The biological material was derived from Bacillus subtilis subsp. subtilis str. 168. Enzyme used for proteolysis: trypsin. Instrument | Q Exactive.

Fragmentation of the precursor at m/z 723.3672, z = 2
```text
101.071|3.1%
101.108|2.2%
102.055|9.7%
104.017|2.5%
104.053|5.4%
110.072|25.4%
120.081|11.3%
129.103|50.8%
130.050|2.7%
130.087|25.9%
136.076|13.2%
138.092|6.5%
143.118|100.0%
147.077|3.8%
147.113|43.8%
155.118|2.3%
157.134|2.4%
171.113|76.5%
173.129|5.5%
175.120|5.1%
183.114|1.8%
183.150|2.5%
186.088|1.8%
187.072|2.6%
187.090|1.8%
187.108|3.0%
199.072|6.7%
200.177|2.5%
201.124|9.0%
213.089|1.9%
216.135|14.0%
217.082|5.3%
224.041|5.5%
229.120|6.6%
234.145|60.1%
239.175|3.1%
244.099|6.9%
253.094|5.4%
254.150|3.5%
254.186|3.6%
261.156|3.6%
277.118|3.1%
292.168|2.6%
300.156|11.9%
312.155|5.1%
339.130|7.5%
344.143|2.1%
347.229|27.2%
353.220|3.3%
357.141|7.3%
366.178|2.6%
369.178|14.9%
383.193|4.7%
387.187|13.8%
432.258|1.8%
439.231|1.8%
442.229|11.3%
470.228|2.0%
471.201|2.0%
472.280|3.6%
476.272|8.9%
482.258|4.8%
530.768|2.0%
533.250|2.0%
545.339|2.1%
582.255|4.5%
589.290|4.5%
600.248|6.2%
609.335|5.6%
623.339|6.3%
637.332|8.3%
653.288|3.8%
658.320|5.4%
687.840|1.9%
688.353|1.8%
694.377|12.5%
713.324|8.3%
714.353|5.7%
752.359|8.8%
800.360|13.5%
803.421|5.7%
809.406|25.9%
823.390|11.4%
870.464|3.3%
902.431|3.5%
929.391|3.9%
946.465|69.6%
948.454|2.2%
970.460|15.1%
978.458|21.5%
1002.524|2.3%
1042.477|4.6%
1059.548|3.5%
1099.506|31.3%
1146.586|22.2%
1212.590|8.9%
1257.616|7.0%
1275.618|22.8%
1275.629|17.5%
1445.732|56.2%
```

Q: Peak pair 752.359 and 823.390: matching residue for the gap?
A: The distance between the peaks is 71.031, which fits the residue mass of alanine (A), 71.037.

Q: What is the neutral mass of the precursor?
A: Mass (neutral) 1444.720 Da, computed as (m/z − 1.00728) × 2.

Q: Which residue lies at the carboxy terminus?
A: It is lysine (K).

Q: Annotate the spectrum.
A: y1 +K (147.113); y2 +S (234.145); y3 +L (347.229); y4 +E (476.272); y5 +F (623.339); y6 +A (694.377); y7 +D (809.406); y8 +H (946.465); y9 +L (1059.548); y10 +S (1146.586); y11 +E (1275.618); b2 +AV (171.113); b3 +E (300.156); b4 +S (387.187); b6 +LH (637.332); b7 +D (752.359); b8 +A (823.390); b9 +F (970.460); b10 +E (1099.506); b11 +L (1212.590); y1-H2O (129.103); y1-NH3 (130.087); y2-H2O (216.135); y11-H2O (1257.616); b4-H2O (369.178); b5-H2O (482.258); a2 (143.118); a6 (609.335); precursor (1445.732); internal SL-CO (173.129); internal SL-H2O (183.114); internal DA (187.072); internal ES-H2O (199.072); internal SL (201.124); internal ES (217.082); internal VE (229.120); internal HD (253.094); internal FE (277.118); internal LHD (366.178); internal HDAF (471.201); imm(K) (101.108); imm(E) (102.055); imm(H) (110.072); imm(F) (120.081)

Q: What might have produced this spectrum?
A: {"AVESLHDAFELSK": "high"}

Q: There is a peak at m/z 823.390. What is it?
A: Peak at m/z 823.390, assigned b8: the first 8 residues (AVESLHDA), charge 1+.

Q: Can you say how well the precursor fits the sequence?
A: The m/z should be 723.3672 in theory, so the error is 0.0 ppm.

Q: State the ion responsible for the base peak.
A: At m/z 143.118 the ion is a2, which denotes the first 2 residues (AV), charge 1+, minus CO.

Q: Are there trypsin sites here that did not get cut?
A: No, none.